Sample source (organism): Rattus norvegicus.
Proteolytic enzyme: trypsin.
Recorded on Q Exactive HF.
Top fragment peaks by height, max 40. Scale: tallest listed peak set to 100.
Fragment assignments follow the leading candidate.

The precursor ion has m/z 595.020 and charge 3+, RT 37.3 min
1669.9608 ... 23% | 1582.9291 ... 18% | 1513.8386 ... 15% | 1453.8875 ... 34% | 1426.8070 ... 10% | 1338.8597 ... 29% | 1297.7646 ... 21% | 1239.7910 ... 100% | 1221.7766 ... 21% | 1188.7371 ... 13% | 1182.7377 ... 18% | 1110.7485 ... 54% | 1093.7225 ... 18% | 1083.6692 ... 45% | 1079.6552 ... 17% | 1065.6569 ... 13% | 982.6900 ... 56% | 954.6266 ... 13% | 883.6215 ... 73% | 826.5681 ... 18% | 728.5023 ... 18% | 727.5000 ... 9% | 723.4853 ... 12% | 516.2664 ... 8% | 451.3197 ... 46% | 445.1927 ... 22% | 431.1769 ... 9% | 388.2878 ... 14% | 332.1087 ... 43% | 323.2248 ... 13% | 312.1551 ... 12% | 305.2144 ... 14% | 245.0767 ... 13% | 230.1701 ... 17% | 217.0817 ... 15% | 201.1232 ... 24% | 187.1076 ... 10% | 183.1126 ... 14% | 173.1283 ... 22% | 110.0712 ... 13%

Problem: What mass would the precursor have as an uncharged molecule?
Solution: Applying (m/z − 1.00728) × 3 yields 1782.038 Da.

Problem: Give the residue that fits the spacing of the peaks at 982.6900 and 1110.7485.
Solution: The spacing of 128.0585 matches glutamine (Q), whose residue mass is 128.0586.

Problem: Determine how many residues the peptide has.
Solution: 10 amino acid residues.

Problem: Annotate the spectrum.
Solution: {"451.3197": "y1 +K[TMTpro]", "883.6215": "y2 +K[TMTpro]", "982.6900": "y3 +V", "1110.7485": "y4 +Q", "1239.7910": "y5 +E", "1338.8597": "y6 +V", "1453.8875": "y7 +D", "1582.9291": "y8 +E", "1669.9608": "y9 +S", "201.1232": "b2 +LS", "445.1927": "b4 +ED", "1093.7225": "y4-NH3", "1221.7766": "y5-H2O", "183.1126": "b2-H2O", "312.1551": "b3-H2O", "173.1283": "a2", "217.0817": "internal SE", "245.0767": "internal ED", "332.1087": "internal SED", "431.1769": "internal SEDV", "305.2144": "intact tag"}

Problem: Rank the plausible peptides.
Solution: LSEDVEQVK[TMTpro]K[TMTpro] - 99%

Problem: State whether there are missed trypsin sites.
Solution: The missed-cleavage count is 1, with no cut after K9.

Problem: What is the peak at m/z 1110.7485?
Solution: Ion: y4. m/z: 1110.7485. Corresponds to the last 4 residues (QVKK), charge 1+.

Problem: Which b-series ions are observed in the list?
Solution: b2 and b4.

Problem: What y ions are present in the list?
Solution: y1, y2, y3, y4, y5, y6, y7, y8 and y9.